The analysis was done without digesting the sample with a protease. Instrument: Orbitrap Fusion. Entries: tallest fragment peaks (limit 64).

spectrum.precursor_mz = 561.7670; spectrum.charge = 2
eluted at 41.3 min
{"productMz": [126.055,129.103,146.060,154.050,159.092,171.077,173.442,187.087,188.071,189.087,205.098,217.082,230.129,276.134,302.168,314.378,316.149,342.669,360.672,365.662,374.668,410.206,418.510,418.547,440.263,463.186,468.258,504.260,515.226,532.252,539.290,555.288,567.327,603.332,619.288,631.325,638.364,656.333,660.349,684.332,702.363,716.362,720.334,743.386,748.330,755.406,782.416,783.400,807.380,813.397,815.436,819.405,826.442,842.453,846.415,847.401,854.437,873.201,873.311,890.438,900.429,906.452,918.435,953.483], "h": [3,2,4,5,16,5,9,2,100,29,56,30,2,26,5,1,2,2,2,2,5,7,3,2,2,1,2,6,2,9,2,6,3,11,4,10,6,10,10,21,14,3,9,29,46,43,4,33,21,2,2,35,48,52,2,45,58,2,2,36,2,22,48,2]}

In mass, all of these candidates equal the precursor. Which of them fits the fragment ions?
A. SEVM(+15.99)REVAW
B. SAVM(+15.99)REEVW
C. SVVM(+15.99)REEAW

Candidate A. Totals of matched b and y ions: 13 for A, 2 for B and 4 for C.

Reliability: 99%
Fragment annotation: 205.098 is y1, 276.134 is y2, 660.349 is y5, 807.380 is y6, 906.452 is y7, 217.082 is b2, 316.149 is b3, 463.186 is b4, 619.288 is b5, 748.330 is b6, 374.668 is b6++, 847.401 is b7, 918.435 is b8, 187.087 is y1-H2O, 743.386 is y6-CH4SO, 842.453 is y7-CH4SO, 555.288 is b5-CH4SO, 684.332 is b6-CH4SO, 365.662 is b6-H2O++, 783.400 is b7-CH4SO, 854.437 is b8-CH4SO, 900.429 is b8-H2O, 189.087 is a2, 720.334 is a6, 819.405 is a7, 890.438 is a8, 532.252 is int. EVM(+15.99)R, 159.092 is imm W